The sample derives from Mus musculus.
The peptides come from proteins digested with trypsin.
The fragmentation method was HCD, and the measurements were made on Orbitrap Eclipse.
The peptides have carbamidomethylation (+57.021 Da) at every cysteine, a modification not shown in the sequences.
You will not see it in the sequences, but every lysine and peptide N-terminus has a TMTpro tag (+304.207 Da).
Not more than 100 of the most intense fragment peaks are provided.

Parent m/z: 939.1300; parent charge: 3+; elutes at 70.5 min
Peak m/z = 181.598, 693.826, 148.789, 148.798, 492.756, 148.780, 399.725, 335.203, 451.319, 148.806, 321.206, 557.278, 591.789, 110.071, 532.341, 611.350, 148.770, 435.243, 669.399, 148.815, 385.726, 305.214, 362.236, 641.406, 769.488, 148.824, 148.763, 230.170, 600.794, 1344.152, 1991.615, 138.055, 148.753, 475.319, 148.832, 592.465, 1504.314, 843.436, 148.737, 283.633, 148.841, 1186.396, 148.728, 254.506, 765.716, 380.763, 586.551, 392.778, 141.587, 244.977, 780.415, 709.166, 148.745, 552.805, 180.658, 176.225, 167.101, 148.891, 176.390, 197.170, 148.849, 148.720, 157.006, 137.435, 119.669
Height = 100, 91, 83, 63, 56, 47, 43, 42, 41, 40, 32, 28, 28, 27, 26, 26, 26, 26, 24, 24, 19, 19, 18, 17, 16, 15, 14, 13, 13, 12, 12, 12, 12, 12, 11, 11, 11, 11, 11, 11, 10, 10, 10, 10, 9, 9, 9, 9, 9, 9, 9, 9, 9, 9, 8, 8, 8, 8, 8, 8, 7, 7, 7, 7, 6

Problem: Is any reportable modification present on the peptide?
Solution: Modifications to report: none.

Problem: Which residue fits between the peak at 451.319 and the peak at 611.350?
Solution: The match is cysteine (C) with carbamidomethylation: gap 160.031, residue mass 160.031.

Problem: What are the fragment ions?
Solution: 110.071 = imm. H; 305.214 = cleaved tag; 335.203 = b4 2+; 362.236 = b1; 399.725 = b5 2+; 435.243 = b6 2+; 451.319 = y1; 475.319 = b2; 492.756 = b7 2+; 532.341 = b3; 557.278 = b8 2+; 591.789 = b9-H2O 2+; 600.794 = b9 2+; 611.350 = y2; 641.406 = a4; 669.399 = b4; 693.826 = b11 2+; 843.436 = y4

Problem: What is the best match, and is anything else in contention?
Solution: GLGHEADESADVGTVETTMCK (almost certain)